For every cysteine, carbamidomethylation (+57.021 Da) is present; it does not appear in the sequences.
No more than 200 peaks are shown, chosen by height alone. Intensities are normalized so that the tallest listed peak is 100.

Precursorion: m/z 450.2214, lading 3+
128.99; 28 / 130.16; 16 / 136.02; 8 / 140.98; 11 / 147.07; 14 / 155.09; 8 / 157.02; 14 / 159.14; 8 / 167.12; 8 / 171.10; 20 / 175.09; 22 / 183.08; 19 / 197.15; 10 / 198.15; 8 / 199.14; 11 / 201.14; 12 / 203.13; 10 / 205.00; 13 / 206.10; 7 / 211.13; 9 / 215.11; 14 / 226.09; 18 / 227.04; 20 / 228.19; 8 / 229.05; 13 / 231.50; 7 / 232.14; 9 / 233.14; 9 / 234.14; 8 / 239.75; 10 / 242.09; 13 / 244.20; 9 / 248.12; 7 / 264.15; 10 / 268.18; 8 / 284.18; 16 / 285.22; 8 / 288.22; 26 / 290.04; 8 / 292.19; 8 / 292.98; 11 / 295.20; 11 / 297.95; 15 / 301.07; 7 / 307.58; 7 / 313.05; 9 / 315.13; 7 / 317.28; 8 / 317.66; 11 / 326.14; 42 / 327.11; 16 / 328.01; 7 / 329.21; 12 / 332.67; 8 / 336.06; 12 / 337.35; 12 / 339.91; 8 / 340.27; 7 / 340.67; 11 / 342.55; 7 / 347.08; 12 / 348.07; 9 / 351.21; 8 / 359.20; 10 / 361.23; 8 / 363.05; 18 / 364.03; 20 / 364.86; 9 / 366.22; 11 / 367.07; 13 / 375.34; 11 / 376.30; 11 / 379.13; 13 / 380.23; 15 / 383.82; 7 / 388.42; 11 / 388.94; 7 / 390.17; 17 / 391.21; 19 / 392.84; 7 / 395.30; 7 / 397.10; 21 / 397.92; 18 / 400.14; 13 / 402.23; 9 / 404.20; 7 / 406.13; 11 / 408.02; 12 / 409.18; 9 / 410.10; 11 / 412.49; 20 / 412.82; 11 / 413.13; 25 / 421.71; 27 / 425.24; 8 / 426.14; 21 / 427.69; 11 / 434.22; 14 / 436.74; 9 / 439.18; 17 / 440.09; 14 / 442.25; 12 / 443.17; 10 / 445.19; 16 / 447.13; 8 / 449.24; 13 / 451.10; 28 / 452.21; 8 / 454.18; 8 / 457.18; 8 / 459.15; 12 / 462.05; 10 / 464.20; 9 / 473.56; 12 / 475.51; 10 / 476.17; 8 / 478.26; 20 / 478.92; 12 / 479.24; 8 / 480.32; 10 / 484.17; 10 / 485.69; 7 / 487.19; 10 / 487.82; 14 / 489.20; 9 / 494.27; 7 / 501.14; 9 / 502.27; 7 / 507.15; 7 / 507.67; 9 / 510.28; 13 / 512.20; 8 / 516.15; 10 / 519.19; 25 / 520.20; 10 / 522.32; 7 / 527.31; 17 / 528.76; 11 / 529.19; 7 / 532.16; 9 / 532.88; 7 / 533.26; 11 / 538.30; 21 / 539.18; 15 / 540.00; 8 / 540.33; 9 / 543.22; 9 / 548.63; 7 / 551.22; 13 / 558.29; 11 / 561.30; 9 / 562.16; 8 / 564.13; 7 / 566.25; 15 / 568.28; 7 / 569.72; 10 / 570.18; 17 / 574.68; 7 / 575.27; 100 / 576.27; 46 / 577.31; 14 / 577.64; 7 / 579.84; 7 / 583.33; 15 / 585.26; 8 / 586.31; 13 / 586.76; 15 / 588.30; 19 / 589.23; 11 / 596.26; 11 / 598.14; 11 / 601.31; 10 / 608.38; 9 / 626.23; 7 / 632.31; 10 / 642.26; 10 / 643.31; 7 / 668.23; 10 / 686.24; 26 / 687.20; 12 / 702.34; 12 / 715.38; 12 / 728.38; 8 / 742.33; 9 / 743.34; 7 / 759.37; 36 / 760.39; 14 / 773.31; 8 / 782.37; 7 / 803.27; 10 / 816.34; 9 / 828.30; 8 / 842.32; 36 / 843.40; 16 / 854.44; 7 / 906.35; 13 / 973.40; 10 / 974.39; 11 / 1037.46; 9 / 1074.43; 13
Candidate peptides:
1) IPTM[Oxidation]MGNHYLR, fair, 65%
2) IPTMM[Oxidation]GNHYLR, speculative, 20%
Protein match: Nitroreductase domain-containing protein (Tery_4337, Q10WP5)
Taxon: Trichodesmium erythraeum
Assignments, taking the likeliest candidate: 759.37 y6, 288.22 y2, 519.19 y8++, 175.09 y1, 183.08 a2, 588.30 y4, 284.18 a3, 380.23 y6++ or y9+++, 760.39 y6 13C, 459.15 b4, 702.34 y5, 569.72 y9++, 1037.46 y8, 211.13 b2, 136.02 Imm-Y, 315.13 b6-H2O++

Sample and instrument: Taxon: Trichodesmium erythraeum IMS101. Sample conditions: strain: IMS101. Enzymatic digestion was performed using trypsin. For these measurements the instrument was Orbitrap Fusion. Expect fragment mass errors of up to 0.5 m/z.